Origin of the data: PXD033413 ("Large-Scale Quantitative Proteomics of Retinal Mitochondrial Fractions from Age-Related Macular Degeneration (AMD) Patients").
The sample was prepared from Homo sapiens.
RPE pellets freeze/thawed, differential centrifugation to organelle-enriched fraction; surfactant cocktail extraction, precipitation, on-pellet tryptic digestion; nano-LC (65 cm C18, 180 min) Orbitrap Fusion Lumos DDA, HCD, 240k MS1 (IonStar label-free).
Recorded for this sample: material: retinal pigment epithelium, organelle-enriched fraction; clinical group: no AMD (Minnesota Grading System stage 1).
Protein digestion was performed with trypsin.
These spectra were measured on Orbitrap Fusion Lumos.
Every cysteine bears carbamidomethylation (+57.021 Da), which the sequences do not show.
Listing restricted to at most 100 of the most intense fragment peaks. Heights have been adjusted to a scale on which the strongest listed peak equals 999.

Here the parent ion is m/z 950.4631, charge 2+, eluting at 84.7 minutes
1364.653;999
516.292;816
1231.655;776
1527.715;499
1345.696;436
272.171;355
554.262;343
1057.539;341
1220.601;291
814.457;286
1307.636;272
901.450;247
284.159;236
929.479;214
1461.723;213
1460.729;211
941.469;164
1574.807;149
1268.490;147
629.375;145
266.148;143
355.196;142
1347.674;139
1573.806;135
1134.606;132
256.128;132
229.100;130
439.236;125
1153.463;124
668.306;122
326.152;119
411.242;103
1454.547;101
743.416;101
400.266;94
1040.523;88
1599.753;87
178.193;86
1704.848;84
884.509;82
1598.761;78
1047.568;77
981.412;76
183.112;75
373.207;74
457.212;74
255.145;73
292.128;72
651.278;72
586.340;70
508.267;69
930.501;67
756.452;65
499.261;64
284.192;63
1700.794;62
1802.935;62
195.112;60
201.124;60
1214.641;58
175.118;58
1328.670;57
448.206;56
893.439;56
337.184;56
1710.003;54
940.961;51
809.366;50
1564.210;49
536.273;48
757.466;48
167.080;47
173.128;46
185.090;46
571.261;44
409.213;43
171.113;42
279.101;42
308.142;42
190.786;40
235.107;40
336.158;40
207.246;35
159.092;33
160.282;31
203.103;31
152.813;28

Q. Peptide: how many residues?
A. Peptide length = 17 residues.

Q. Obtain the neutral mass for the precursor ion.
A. 1898.912 Da, from (m/z − 1.00728) × 2.

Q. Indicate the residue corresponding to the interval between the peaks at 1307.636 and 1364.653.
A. Between the peaks lies a gap of 57.017, matching glycine (G), for which the residue mass is 57.021.

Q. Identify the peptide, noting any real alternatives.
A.
#1 VTTAYGSYQDANIPFPR, 99%

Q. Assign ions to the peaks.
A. y1 = 175.118; y2 = 272.171; y4 = 516.292; y5 = 629.375; y6 = 743.416; y7 = 814.457; y8 = 929.479; y9 = 1057.539; y10 = 1220.601; y11 = 1307.636; y12 = 1364.653; y13 = 1527.715; y14 = 1598.761; b2 = 201.124; b4 = 373.207; b5 = 536.273; y2-NH3 = 255.145; y4-NH3 = 499.261; y9-NH3 = 1040.523; b2-H2O = 183.112; b3-H2O = 284.159; b4-H2O = 355.196; a2 = 173.128; internal TT-H2O = 185.090; internal TT = 203.103; internal AY = 235.107; internal YQ = 292.128; y14 13C = 1599.753
Probable second peptide in the scan: LGIYDADGDGDFDVDDAK, charge 2, m/z 950.91; its peaks: b2 = 171.113; y4 = 448.206; y7 = 809.366; y9 = 981.412; y11 = 1153.463; y12 = 1268.490; y14 = 1454.547